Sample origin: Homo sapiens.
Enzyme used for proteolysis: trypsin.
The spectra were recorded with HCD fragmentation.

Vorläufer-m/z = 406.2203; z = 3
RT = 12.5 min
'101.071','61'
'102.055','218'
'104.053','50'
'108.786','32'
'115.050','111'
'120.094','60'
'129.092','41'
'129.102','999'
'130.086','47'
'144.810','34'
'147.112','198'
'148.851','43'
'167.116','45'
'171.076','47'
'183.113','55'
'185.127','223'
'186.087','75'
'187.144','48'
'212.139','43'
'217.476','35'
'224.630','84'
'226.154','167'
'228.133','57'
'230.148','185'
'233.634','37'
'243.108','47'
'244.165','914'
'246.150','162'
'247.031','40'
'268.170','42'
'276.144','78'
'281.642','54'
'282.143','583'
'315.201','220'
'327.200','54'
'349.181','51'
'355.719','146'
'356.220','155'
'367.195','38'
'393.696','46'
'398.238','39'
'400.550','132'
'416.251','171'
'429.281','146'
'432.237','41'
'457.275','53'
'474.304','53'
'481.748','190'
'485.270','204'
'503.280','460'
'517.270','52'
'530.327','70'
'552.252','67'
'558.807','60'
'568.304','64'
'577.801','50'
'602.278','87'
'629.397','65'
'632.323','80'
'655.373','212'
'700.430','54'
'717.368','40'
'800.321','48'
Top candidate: TKLNQESTAPK, very strong, 99%
PTMs: none
Chemical formula: C51H89N15O19
Explained intensity: 54%
Backbone bonds with an ion: 8 of 10
Source protein: Mediator of DNA damage checkpoint protein 1 (MDC1, Q14676)
Residues: 1884-1894
Neutral mass: 1215.639 Da
Order taken from the database: T1-K2, L3-N4
Peak annotations:
'101.071','61' imm. Q
'102.055','218' imm. E
'104.053','50' n/a
'108.786','32' n/a
'115.050','111' n/a
'120.094','60' n/a
'129.092','41' n/a
'129.102','999' y1-18
'130.086','47' y1-17
'144.810','34' n/a
'147.112','198' y1
'148.851','43' n/a
'167.116','45' n/a
'171.076','47' n/a
'183.113','55' n/a
'185.127','223' n/a
'186.087','75' n/a
'187.144','48' n/a
'212.139','43' b2-18
'217.476','35' n/a
'224.630','84' n/a
'226.154','167' y2-18
'228.133','57' n/a
'230.148','185' b2
'233.634','37' n/a
'243.108','47' n/a
'244.165','914' y2
'246.150','162' n/a
'247.031','40' n/a
'268.170','42' n/a
'276.144','78' n/a
'281.642','54' n/a
'282.143','583' n/a
'315.201','220' y3
'327.200','54' n/a
'349.181','51' b6-17(2+)
'355.719','146' n/a
'356.220','155' n/a
'367.195','38' n/a
'393.696','46' n/a
'398.238','39' y4-18
'400.550','132' n/a
'416.251','171' y4
'429.281','146' a4
'432.237','41' n/a
'457.275','53' b4
'474.304','53' n/a
'481.748','190' n/a
'485.270','204' y5-18
'503.280','460' y5
'517.270','52' n/a
'530.327','70' n/a
'552.252','67' n/a
'558.807','60' n/a
'568.304','64' b5-17
'577.801','50' n/a
'602.278','87' n/a
'629.397','65' n/a
'632.323','80' y6
'655.373','212' n/a
'700.430','54' n/a
'717.368','40' n/a
'800.321','48' n/a